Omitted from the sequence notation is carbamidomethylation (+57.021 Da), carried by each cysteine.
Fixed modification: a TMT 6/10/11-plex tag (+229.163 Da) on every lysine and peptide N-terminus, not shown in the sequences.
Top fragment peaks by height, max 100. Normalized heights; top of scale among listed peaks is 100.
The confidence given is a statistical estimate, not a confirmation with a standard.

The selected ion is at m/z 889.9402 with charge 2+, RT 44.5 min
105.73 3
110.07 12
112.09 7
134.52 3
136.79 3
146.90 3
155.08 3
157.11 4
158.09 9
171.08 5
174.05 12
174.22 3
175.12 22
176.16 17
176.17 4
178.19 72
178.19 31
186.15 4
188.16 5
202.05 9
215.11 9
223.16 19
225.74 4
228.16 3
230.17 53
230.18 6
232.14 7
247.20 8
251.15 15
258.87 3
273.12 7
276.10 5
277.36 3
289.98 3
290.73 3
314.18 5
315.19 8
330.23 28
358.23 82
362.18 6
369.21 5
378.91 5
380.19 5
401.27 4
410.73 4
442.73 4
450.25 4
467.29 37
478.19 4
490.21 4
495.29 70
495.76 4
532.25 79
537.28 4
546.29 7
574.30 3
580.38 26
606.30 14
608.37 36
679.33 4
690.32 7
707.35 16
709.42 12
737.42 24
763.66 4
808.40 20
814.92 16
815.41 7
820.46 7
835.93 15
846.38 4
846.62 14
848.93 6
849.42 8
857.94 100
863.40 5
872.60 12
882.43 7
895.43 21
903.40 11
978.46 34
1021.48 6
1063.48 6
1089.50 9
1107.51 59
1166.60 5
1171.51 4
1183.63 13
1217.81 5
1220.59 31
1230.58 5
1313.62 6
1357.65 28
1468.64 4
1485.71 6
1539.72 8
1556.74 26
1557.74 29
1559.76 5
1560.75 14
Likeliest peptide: QHIEM(ox)STTGW(diox)VGR, 0.90
Calculated monoisotopic mass: 1777.8620 Da; Precursor error: +2.1 ppm; Matched intensity: 61%; Bonds covered: 10 of 12; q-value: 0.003; From protein: Dipeptidyl peptidase 4 (DPP4, P27487)
Fragment assignments: 175.12 = y1 | 232.14 = y2 | 606.30 = y5 | 707.35 = y6 | 808.40 = y7 | 895.43 = y8 | 1171.51 = y10 | 358.23 = b1 | 495.29 = b2 | 608.37 = b3 | 737.42 = b4 | 157.11 = y1-H2O | 158.09 = y1-NH3 | 215.11 = y2-NH3 | 314.18 = y3-NH3 | 532.25 = y4-NH3 | 690.32 = y6-NH3 | 978.46 = y9-CH4SO | 1107.51 = y10-CH4SO | 1220.59 = y11-CH4SO | 1357.65 = y12-CH4SO | 820.46 = b5-CH4SO | 1166.60 = b9-CH4SO | 330.23 = a1 | 467.29 = a2 | 580.38 = a3 | 709.42 = a4 | 857.94 = prec-CH4SO^2 | 362.18 = internal HIE-H2O | 380.19 = internal HIE | 478.19 = internal TTGW(diox) | 110.07 = imm(H) | 112.09 = imm(R-NH3) | 230.17 = whole tag

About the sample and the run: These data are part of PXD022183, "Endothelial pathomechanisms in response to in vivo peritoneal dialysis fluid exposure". Origin (species): Homo sapiens. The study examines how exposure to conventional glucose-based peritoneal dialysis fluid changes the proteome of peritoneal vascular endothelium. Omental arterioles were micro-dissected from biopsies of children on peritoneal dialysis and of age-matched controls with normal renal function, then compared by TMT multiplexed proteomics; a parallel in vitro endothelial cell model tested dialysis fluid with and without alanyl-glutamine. Micro-dissected arteriolar rings lysed in urea/thiourea/CHAPS buffer, FASP tryptic digestion, TMT 10-plex labelling, pooled, high-pH reverse-phase offline fractionation, low-pH nano-LC-MS/MS with data-dependent top-15 HCD on Orbitrap. Digestion of the proteins employed trypsin. Instrument: Q Exactive (fragmentation by HCD).